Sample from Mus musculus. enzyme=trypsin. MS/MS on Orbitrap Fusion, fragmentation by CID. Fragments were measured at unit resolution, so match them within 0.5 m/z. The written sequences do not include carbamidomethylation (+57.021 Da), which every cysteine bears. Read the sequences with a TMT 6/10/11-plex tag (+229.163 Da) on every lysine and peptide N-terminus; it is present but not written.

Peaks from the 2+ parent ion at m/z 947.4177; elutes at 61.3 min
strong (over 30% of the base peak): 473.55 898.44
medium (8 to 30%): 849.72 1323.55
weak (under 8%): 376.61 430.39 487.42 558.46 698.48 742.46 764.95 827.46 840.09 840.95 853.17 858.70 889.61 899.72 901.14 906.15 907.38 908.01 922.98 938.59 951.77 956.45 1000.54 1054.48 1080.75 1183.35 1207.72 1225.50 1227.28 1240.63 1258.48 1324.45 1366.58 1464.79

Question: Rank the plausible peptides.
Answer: AEGAGT(ph)EEEGT(ph)PK
Match confidence: 99%
Could also be: n/a

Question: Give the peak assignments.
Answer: 430.39 [b2] | 473.55 [y2] | 698.48 [b6-H3PO4] | 742.46 [y5-H3PO4] | 827.46 [b7-H3PO4] | 898.44 [precursor-H3PO4^2] | 938.59 [precursor-H2O^2] | 956.45 [b8-H3PO4] | 1000.54 [y7-H3PO4] | 1183.35 [b9] | 1240.63 [b10] | 1323.55 [b11-H3PO4] | 1324.45 [b11-H3PO4 iso1]

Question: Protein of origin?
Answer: Brain acid soluble protein 1 (Basp1, Q91XV3), residues 26 to 38.

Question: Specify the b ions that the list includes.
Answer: b2, b9 and b10.

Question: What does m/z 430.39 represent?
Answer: mz=430.39; ion=b2; description=the first 2 residues (AE), charge 1+